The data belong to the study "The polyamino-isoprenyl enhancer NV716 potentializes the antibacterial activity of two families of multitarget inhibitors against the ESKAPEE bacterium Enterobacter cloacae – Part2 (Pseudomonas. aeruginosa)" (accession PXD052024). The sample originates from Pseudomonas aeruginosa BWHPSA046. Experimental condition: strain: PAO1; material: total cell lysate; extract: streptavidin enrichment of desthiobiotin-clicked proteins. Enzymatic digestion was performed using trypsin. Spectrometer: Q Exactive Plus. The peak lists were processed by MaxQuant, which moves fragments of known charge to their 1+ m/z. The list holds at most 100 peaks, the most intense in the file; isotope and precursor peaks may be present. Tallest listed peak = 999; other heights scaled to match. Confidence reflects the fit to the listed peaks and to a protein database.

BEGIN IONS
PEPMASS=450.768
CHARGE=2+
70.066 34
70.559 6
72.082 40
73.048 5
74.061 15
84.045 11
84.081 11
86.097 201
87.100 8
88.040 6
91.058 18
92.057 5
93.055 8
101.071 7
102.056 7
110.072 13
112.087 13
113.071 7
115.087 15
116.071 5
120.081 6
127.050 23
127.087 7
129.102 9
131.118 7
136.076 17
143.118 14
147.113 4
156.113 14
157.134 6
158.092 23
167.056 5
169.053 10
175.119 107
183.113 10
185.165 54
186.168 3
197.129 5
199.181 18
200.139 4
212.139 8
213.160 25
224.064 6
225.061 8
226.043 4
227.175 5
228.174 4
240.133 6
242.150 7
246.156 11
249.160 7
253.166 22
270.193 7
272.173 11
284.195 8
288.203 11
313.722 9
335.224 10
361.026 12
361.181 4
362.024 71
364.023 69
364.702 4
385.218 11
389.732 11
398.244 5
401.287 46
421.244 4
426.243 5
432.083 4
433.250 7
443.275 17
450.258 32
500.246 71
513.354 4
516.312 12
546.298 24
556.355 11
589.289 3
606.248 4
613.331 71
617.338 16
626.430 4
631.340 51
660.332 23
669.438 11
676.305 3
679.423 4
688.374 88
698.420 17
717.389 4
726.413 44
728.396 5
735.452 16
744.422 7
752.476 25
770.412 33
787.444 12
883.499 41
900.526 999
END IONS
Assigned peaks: y1 (175.119); y2 (288.203); y3 (401.287); y4 (516.312); y5 (631.340); y6 (787.444); b2 (270.193); b3 (385.218); b4 (500.246); b5 (613.331); b6 (726.413); y1-17 (158.092); y6-17 (770.412); b2-17 (253.166); a6 (698.420); prec (900.526); imm(L/I) (86.097); imm(D) (88.040); imm(R-17) (112.087); imm(L/I) M+1 (87.100)
Proposed sequence: LRDDILR, probability 99%
Chemical formula: C38H69N13O12; Bond coverage: 6 of 6; Protein: RNA polymerase sigma factor RpoD (rpoD, P26480); Species: Pseudomonas aeruginosa; Precursor neutral mass: 899.521 Da; Order not fixed by the main ion series: none